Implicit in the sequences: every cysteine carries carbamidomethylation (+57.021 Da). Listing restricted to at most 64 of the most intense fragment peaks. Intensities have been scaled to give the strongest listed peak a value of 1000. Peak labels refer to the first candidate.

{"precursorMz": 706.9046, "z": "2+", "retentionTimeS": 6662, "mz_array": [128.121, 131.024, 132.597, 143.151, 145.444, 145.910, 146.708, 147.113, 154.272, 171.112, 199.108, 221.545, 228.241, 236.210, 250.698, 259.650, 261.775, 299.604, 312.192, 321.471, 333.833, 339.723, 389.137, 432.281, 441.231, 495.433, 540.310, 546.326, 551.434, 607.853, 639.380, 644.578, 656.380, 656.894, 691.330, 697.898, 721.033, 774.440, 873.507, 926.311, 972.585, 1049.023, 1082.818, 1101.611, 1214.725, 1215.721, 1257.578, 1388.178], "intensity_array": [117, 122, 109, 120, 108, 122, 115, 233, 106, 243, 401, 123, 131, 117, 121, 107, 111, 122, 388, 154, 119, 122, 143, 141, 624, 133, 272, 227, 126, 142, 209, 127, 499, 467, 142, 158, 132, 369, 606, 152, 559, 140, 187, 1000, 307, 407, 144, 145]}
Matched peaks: 147.11 y1, 432.28 y4, 546.33 y5, 774.44 y6, 873.51 y7, 972.59 y8, 1101.61 y9, 607.85 y10^2, 656.38 y11^2, 199.11 b2, 312.19 b3, 441.23 b4, 540.31 b5, 639.38 b6, 171.11 a2, 697.90 prec-H2O^2
Likeliest peptide: TPIEVVK[+100.0160]NSVVK (confidence 99%)
Chemical formula: C63H109N15O21; Error: +1.7 ppm; Share of listed intensity explained: 55%; Backbone bonds with an ion: 9 of 11; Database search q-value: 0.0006; Source protein: Mitochondrial 2-oxodicarboxylate carrier 1 (ODC1, Q03028); Organism: Saccharomyces cerevisiae; Neutral mass: 1411.795 Da; Order not shown by the fragments: S9-V11

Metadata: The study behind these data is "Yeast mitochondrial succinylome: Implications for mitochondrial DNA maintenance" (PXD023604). Derived from Saccharomyces cerevisiae. The study maps lysine succinylation of proteins in purified mitochondria of Saccharomyces cerevisiae. Mitoplasts from wild type and an LSC1 deletion strain (succinyl-CoA ligase subunit) were analysed in biological triplicates, with anti-succinyllysine enrichment and a protein background aliquot. Experimental condition: material: mitochondria (mitoplasts); genotype: wild type; extract: anti-succinyllysine enrichment. Enzyme: trypsin. For these measurements the instrument was LTQ Orbitrap Elite and fragmentation was done by HCD.